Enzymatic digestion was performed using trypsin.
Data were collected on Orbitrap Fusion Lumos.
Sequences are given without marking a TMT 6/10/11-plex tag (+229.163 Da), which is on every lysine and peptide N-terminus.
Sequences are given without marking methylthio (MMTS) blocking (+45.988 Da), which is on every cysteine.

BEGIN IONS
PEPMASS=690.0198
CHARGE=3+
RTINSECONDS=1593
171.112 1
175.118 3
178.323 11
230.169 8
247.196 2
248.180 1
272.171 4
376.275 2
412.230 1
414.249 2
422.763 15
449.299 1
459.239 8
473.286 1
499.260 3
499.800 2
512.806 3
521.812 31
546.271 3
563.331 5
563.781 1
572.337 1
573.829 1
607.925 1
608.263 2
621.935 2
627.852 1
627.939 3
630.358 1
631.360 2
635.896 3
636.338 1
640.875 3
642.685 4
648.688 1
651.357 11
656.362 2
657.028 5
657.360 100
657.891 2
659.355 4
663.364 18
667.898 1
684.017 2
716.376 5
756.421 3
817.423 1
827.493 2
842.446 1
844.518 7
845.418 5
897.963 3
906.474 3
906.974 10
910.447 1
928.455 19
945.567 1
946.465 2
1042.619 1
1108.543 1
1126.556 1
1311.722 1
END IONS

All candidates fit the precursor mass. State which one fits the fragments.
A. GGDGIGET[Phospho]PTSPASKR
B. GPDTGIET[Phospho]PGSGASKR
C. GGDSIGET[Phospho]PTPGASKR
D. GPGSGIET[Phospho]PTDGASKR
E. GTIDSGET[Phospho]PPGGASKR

The answer is C, GGDSIGET[Phospho]PTPGASKR.

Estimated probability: 99%
Ion assignments: 171.112 is int. IG, 175.118 is y1, 230.169 is whole tag, 414.249 is y6-NH3++, 422.763 is y6++, 459.239 is b3, 473.286 is y7++, 512.806 is y8-H2O++, 521.812 is y8++, 546.271 is b4, 563.331 is y9-H3PO4++, 627.852 is y10-H3PO4++, 631.360 is a5, 656.362 is y11-H3PO4++, 657.360 is p-H3PO4+++, 659.355 is b5, 684.017 is p-H2O+++, 716.376 is b6, 756.421 is y13-H3PO4++, 817.423 is a7, 827.493 is y6-NH3, 842.446 is y15-H3PO4++, 844.518 is y6, 845.418 is b7, 928.455 is b8-H3PO4, 945.567 is y7, 1042.619 is y8, 1126.556 is b10-H3PO4, 1311.722 is y11-H3PO4